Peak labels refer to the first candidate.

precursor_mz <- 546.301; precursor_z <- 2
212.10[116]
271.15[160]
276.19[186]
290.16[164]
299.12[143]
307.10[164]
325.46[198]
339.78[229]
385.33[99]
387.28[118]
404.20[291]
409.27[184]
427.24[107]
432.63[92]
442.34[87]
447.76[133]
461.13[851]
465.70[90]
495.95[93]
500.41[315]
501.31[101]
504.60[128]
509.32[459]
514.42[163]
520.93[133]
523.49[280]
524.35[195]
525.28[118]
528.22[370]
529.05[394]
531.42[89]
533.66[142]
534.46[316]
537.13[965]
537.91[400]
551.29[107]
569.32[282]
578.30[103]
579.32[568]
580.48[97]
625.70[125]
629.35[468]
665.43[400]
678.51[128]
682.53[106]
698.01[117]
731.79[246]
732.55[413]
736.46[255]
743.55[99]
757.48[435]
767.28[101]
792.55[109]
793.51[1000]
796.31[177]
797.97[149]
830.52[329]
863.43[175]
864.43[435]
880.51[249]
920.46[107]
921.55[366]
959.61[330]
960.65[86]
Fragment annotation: {"212.10": "y_2", "271.15": "a_4", "299.12": "b_4", "409.27": "b_6-H2O", "427.24": "b_6", "537.13": "prec-H2O++", "551.29": "y_5", "665.43": "y_6", "736.46": "y_7", "793.51": "y_8", "863.43": "b_10-NH3", "864.43": "y_9", "880.51": "b_10", "920.46": "b_11-NH3", "921.55": "y_10"}
Leading candidate: GLGAGANPEIGK[Label:13C(6)15N(2)] (confident, 99%)
Monoisotopic mass: 1090.5862 Da
Share of listed intensity explained: 30%
Neutral mass: 1090.587 Da

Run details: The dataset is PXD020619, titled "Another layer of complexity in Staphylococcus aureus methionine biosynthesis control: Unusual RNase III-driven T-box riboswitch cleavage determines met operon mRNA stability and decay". The biological source of the sample is Staphylococcus aureus subsp. aureus str. Newman. The study examines how a T-box riboswitch and RNase III/RNase J-mediated RNA decay control the methionine biosynthesis operon metICFE-mdh in Staphylococcus aureus. For proteomics, bacteria grown in chemically defined medium without methionine were given methionine and sampled over time, both for label-free protein quantification and for protein half-life determination by a SILAC-style heavy/light arginine and lysine medium switch. Enzyme used for proteolysis: trypsin. The fragmentation method was CID. Fragment tolerance: 0.5 m/z.